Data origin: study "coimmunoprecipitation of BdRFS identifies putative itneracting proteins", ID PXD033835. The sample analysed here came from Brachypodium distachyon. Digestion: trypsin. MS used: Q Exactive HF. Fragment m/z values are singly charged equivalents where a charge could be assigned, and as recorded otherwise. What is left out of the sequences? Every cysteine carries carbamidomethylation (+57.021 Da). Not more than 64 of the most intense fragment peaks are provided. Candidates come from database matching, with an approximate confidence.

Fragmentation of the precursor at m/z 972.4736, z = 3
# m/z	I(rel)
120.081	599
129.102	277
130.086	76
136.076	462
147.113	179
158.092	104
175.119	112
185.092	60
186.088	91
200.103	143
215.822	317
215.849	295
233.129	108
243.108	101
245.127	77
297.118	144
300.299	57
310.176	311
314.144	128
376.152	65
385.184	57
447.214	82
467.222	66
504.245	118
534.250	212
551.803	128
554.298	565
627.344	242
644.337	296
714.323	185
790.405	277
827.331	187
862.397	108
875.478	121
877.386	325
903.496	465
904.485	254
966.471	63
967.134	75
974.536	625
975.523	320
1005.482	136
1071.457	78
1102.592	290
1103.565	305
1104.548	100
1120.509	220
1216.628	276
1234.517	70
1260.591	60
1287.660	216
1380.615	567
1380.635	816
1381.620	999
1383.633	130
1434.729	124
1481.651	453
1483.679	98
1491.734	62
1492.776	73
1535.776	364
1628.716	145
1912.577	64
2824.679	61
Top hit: LLREDYLAQNAFTPYDKYCPFYK
How sure: 0.99
Could also be: nothing close
Mods: only the fixed ones
Chemical formula: C137H195N31O38S
Precursor error: -0.4 ppm
Explained intensity: 65%
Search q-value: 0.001
Protein: V-type proton ATPase catalytic subunit A (LOC100842214, I1GVU2)
Position in protein: 515-537
Measured neutral mass: 2914.399 Da
Order not fixed by the main ion series: L1-D5, P14-Y15, P20-F21
Peak assignments:
mz,ion
120.08,immonium F
129.10,y1-H2O
130.09,y1-NH3
136.08,immonium Y
147.11,y1
158.09,NA-CO internal
186.09,NA internal
200.10,AQ internal
243.11,QN internal
245.13,PF internal
310.18,y2
314.14,AQN internal
376.15,PYD internal
385.18,AQNA internal
504.25,PYDK internal
551.80,b9^2
554.30,y4
627.34,b5
644.34,b11^2
714.32,y5
790.41,b6
827.33,PYDKYC internal
877.39,y6
903.50,b7
966.47,precursor-H2O^3
974.54,b8
1005.48,y7
1102.59,b9
1120.51,y8
1216.63,b10
1287.66,b11
1380.64,y10
1434.73,b12
1481.65,y11
1535.78,b13
1628.72,y12